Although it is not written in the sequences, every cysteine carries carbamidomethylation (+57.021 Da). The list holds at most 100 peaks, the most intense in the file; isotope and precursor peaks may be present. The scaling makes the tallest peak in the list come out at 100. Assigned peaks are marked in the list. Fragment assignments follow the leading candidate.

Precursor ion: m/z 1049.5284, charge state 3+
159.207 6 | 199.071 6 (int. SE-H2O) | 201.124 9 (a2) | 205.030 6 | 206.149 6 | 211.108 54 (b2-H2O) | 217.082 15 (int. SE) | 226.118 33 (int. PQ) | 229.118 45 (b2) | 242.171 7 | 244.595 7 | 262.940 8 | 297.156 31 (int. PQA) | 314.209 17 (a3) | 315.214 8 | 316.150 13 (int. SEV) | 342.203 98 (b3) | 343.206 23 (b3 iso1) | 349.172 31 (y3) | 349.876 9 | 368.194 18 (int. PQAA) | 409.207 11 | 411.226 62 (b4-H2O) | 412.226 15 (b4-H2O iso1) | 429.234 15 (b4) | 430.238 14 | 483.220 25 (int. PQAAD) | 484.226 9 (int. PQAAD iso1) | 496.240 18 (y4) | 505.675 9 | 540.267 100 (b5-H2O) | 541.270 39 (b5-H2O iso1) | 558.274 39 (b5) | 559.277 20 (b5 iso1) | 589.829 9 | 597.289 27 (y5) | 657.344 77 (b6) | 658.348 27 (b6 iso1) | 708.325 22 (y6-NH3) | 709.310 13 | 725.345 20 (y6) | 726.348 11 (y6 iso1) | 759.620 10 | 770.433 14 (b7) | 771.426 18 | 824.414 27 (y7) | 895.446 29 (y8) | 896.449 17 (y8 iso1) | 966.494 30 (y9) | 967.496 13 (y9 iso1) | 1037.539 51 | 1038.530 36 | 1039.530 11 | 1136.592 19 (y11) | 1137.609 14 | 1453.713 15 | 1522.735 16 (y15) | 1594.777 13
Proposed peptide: [+42.0106]-SVLSEVLETLTNPQAADEAVAAAVQTFSDK 99%
Mods: acetylation on the N-terminus | Matched intensity: 79% | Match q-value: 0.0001 | Protein match: Uncharacterized protein (MMYC01_210222, A0A175VNZ3) | Location: 2-31 | Observed mass: 3145.563 Da | Residues the ladder does not order: S1-V2, E8-A15, A16-A19, V20-A21, S28-K30

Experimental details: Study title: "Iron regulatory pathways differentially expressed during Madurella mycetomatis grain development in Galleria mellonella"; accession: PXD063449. Organism: Madurella mycetomatis. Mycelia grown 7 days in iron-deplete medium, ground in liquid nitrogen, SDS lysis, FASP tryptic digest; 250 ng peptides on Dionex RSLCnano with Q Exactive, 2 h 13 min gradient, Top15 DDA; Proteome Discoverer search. Recorded for this sample: strain: MM55; material: mycelia; treatment: iron limitation; time: 7 days; medium: iron-deplete yeast nitrogen base with glucose and glutamine, pH 6.5; extract: SDS lysate, FASP tryptic digest. The peptides result from digestion with trypsin. The fragmentation method was HCD, and the measurements were made on Q Exactive.